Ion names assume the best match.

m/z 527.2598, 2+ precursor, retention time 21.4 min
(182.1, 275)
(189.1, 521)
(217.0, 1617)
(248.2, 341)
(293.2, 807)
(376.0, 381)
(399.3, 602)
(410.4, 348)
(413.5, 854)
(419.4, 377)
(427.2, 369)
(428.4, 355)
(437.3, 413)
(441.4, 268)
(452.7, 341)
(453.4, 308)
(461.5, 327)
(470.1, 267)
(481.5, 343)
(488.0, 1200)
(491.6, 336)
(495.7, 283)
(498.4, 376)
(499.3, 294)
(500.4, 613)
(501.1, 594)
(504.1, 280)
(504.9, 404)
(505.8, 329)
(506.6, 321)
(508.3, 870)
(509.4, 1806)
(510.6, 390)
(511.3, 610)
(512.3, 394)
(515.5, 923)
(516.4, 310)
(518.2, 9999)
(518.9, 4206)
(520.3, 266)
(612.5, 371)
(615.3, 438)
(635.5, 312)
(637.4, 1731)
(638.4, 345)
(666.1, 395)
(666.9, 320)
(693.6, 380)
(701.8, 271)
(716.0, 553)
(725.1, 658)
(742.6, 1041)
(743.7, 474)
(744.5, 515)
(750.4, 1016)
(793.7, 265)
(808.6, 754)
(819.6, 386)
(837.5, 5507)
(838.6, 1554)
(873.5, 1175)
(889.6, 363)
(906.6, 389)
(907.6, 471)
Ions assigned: 518.2 precursor-H2O++, 837.5 y7+, 637.4 y5+, 217.0 b2+, 838.6 y7+ isotope, 750.4 y6+, 508.3 y4+, 399.3 b4-H2O+, 189.1 a2+, 907.6 b8+, 638.4 y5+ isotope, 248.2 y2+
Sequence: SESIEM(ox)LTK (secure)
Modifications: oxidation on M6; Formula: C43H76N10O18S; Precursor mass error: -0.9 ppm; Matched intensity: 46%; Cleavages seen: 6 of 8; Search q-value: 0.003; Protein: Pyruvate kinase (pyk, P80885); Taxon: Bacillus subtilis; Termini: one end was not made by the enzyme; Residues the ladder does not order: S1-E2, M6-L7

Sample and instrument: The sample analysed here came from Bacillus subtilis subsp. subtilis str. 168. Sample conditions: strain: 168 trp+; material: cells (intracellular proteins); extract: Lys-C digest; method: LTQ Orbitrap Elite, CID. Fragment ions were generated by CID. Fragment m/z values are accurate only to about 0.5.